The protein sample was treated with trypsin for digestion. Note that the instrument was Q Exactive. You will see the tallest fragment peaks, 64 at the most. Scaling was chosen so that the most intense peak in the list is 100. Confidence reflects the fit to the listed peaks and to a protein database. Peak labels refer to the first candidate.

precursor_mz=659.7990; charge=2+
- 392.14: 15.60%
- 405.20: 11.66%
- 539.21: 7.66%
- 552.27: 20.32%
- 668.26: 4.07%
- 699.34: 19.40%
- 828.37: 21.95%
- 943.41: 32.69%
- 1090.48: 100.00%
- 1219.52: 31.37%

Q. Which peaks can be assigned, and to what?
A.
- 405.20: y3 +EEK
- 552.27: y4 +F
- 699.34: y5 +F
- 828.37: y6 +E
- 943.41: y7 +D
- 1090.48: y8 +F
- 1219.52: y9 +E
- 392.14: int EFD

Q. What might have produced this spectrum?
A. VEFDEFFEEK
P(correct): 0.99